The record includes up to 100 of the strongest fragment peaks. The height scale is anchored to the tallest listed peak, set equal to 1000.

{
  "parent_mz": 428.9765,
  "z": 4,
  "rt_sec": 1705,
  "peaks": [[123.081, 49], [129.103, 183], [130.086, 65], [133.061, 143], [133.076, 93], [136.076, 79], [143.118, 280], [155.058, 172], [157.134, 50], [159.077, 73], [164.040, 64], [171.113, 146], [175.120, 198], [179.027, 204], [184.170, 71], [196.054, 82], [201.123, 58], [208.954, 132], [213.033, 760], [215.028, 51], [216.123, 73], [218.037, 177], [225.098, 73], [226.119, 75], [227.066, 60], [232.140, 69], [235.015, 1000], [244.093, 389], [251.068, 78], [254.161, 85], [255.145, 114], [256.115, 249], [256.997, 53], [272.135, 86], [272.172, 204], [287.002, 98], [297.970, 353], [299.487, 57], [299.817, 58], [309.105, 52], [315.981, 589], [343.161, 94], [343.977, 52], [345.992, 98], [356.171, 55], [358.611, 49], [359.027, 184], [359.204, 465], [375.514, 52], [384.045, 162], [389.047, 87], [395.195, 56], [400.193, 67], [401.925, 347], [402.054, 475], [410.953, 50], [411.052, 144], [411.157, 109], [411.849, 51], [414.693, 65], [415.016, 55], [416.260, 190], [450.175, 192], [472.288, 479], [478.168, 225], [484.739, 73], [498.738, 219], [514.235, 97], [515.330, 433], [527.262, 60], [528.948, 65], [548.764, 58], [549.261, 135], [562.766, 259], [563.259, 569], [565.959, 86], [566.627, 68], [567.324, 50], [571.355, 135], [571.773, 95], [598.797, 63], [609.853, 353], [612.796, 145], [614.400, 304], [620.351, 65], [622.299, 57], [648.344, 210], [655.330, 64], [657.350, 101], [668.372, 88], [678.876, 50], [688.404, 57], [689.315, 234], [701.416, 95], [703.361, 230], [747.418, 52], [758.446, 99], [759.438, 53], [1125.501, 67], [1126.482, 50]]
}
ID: QGDGHPRPPAEVLSPR (0.90)
Formula: C73H117N25O23 | Error: +0.9 ppm | Intensity explained: 26% | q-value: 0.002 | Protein match: Beta-1,3-N-acetylglucosaminyltransferase lunatic fringe (Lfng, O09010) | Organism: Mus musculus | Residues whose order the peaks leave open: G2-H5, P6-E11
Peaks accounted for:
m/z 563.259: b11-NH3 2+
m/z 472.288: y4
m/z 359.204: y3
m/z 609.853: y11 2+
m/z 562.766: b11-H2O 2+
m/z 478.168: b5-NH3
m/z 498.738: b10-NH3 2+
m/z 648.344: internal-PRPPAE
m/z 272.172: y2
m/z 175.120: y1
m/z 612.796: b12-NH3 2+
m/z 571.355: y5
m/z 255.145: y2-NH3
m/z 571.773: b11 2+
m/z 254.161: y2-H2O
m/z 1125.501: b11-NH3
m/z 528.948: y15 3+
m/z 414.693: b8-NH3 2+
m/z 395.195: internal-PPAE

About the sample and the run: The analysed material came from Mus musculus. Conditions of this sample: material: cerebrospinal fluid; extract: ENRICH-iST bead enrichment. The digesting enzyme was trypsin. Spectra from Q Exactive.